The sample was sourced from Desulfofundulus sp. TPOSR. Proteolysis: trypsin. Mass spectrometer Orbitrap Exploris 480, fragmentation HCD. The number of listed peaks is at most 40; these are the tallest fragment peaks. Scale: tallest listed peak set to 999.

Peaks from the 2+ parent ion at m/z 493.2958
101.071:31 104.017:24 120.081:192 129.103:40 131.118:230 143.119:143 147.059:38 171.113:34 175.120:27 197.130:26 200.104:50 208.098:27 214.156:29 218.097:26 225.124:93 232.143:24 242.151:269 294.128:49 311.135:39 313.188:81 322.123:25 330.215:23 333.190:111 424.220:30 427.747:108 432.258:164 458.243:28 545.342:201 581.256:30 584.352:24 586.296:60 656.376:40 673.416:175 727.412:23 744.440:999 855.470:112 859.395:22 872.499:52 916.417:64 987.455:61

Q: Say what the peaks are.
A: y1 (175.120), y2 (232.143), y3 (333.190), y4 (432.258), y5 (545.342), y7 (744.440), y8 (872.499), b2 (242.151), b3 (313.188), y6-NH3 (656.376), y7-NH3 (727.412), y8-NH3 (855.470), y8-H2O^2 (427.747), b2-NH3 (225.124), b4-NH3 (424.220), a2 (214.156), QA internal (200.104), Imm-Q (101.071)

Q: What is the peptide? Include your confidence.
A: LQAQLVTGR
Reliability: 99%
Alternative assignments: none close

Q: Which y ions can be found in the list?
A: y1, y2, y3, y4, y5, y7 and y8.